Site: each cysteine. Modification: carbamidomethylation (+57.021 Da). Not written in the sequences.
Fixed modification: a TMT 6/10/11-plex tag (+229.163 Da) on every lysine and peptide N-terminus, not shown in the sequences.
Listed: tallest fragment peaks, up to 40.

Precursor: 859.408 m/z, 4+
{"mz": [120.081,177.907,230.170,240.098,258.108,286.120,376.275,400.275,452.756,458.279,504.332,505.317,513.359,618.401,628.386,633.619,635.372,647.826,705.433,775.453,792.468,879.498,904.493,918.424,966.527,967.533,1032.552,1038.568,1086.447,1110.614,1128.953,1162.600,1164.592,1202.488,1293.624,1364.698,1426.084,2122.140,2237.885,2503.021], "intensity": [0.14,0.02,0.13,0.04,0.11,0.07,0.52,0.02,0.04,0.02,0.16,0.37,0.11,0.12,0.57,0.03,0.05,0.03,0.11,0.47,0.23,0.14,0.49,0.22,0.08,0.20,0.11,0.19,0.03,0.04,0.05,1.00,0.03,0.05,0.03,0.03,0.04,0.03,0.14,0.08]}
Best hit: LDETDDPDDYGDRESGCSFVLALMQK, probability 0.90
Calculated monoisotopic mass: 3433.6059 Da; Matched intensity: 22%; Backbone bonds with an ion: 8 of 25; Protein: Calpain-1 catalytic subunit (CAPN1, P07384); Residues: 401-426; Taxon: Homo sapiens; Neutral mass: 3433.603 Da; Order not fixed by the main ion series: L1-D2, E3-D6, P7-S18, L21-L23
Interpreted peaks:
F immonium 120.081
intact tag 230.170
y1 376.275
b2 458.279
y2 504.332
y3 635.372
b6 918.424
b18++ 1128.953
b19++ 1202.488
b20 2503.021

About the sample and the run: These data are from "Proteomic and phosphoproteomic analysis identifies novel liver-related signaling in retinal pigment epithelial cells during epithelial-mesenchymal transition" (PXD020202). Sample: Homo sapiens. Digestion: trypsin. MS instrument: Q Exactive. The software merged each recognised isotope cluster into one peak at charge 1.